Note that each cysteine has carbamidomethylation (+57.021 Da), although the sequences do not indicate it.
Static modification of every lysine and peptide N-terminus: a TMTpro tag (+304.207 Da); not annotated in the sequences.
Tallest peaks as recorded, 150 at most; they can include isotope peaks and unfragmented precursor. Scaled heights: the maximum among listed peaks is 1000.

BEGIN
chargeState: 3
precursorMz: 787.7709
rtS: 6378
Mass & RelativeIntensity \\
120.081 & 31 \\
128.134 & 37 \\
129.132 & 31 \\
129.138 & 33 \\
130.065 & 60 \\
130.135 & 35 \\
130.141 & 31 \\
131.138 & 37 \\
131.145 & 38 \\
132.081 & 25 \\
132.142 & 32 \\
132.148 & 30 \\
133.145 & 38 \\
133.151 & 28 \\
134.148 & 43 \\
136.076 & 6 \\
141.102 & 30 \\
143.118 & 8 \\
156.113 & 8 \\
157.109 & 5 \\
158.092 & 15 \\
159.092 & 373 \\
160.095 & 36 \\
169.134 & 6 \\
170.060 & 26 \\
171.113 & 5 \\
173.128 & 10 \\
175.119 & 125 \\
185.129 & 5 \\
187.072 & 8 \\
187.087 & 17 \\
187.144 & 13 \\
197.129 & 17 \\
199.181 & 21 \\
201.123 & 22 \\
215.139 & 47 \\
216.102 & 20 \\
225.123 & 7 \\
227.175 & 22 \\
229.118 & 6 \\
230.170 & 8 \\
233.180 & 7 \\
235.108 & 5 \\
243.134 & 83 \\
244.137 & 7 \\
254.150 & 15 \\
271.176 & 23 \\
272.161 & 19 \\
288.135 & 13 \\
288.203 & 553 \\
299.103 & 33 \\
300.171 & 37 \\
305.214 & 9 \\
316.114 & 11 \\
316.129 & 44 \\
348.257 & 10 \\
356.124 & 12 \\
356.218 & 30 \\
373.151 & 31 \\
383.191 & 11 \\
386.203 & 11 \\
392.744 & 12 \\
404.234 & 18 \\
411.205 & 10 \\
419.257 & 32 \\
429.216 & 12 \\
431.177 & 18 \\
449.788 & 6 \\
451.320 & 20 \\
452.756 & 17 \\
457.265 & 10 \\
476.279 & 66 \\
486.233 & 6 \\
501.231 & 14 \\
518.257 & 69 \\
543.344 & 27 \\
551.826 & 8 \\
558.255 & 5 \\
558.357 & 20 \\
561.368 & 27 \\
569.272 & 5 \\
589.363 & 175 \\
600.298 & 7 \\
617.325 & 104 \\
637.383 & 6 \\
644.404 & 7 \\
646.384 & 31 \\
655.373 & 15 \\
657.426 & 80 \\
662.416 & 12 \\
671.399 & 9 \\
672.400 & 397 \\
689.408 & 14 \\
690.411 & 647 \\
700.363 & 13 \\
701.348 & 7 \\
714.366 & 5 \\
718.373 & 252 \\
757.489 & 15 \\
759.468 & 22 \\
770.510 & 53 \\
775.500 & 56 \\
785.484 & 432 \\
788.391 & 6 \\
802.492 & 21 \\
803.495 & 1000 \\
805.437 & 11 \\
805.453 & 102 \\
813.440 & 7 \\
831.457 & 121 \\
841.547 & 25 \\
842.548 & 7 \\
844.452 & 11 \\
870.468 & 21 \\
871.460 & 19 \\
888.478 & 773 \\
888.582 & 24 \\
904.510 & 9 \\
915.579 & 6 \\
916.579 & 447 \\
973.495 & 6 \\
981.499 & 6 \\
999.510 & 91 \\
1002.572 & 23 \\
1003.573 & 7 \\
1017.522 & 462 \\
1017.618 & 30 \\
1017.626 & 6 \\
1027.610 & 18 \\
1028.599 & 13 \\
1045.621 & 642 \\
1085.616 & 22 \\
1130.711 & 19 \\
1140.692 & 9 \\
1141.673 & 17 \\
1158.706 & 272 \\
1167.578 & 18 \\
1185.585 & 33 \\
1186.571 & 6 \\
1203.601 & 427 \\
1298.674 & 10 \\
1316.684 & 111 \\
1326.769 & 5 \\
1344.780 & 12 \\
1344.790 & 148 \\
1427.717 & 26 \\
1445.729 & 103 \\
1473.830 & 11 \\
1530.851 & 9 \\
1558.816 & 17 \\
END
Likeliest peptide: NGLTLIELWEGLTVDDIR
Match confidence: 99%
Modified residues: only the fixed ones
Elemental formula: C100[13C]7H174N24[15N]2O33
Mass error: -0.1 ppm
Explained intensity: 89%
Cleavages seen: 16 of 17
Protein: Succinyl-CoA:3-ketoacid coenzyme A transferase 1, mitochondrial (Oxct1, B2GV06)
Protein positions: 482-499
Stretches of unproven order: none
What each peak is: tag reporter (128.13) | tag reporter (129.13) | tag reporter (129.14) | tag reporter (130.14) | tag reporter (130.14) | tag reporter (131.14) | tag reporter (131.15) | tag reporter (132.14) | tag reporter (132.15) | tag reporter (133.15) | tag reporter (133.15) | tag reporter (134.15) | internal-GL-CO (143.12) | y1-H2O (157.11) | y1-NH3 (158.09) | imm(W) (159.09) | imm(W) isotope (160.10) | internal-GL (171.11) | internal-TV-CO (173.13) | y1 (175.12) | internal-EG (187.07) | internal-LT-CO (187.14) | internal-LT-H2O (197.13) | internal-LI-CO (199.18) | internal-TV (201.12) | internal-LT (215.14) | internal-IE-H2O (225.12) | internal-LI (227.18) | internal-DI (229.12) | internal-IE (243.13) | internal-IE isotope (244.14) | internal-GLT-H2O (254.15) | y2-NH3 (271.18) | internal-GLT (272.16) | internal-WE-CO (288.14) | y2 (288.20) | internal-LW (300.17) | whole tag (305.21) | internal-WE (316.13) | internal-LIE (356.22) | internal-WEG (373.15) | y3-NH3 (386.20) | internal-ELW-H2O (411.21) | b1 (419.26) | internal-ELW (429.22) | internal-TVDD (431.18) | internal-TLIE (457.27) | b2 (476.28) | internal-LWEG (486.23) | y4-NH3 (501.23) | y4 (518.26) | internal-ELWE (558.26) | a3 (561.37) | b3 (589.36) | y5-NH3 (600.30) | y5 (617.33) | a4 (662.42) | b4-H2O (672.40) | b4 (690.41) | y6-H2O (700.36) | y6-NH3 (701.35) | y12-H2O++ (714.37) | y6 (718.37) | a5 (775.50) | b5-H2O (785.48) | b5 (803.50) | y7-H2O (813.44) | y7 (831.46) | y8-H2O (870.47) | y8-NH3 (871.46) | y8 (888.48) | a6 (888.58) | b6 (916.58) | y9-H2O (999.51) | y9 (1017.52) | a7 (1017.63) | b7-H2O (1027.61) | b7-NH3 (1028.60) | b7 (1045.62) | a8 (1130.71) | b8-H2O (1140.69) | b8-NH3 (1141.67) | b8 (1158.71) | y10-H2O (1185.59) | y10-NH3 (1186.57) | y10 (1203.60) | y11-H2O (1298.67) | y11 (1316.68) | b9-H2O (1326.77) | b9 (1344.78) | y12-H2O (1427.72) | y12 (1445.73) | b10 (1473.83) | b11 (1530.85) | y13 (1558.82)

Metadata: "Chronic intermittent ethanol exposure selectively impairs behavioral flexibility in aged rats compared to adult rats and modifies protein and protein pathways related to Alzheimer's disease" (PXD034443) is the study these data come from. The sample was taken from Rattus norvegicus. Conditions of this sample: material: hippocampus; time: aged (70 weeks old at start); tmt mix: ethanol gavage and water gavage rats; fraction: 7. Proteins were proteolysed with trypsin. The instrument in this experiment was Q Exactive HF.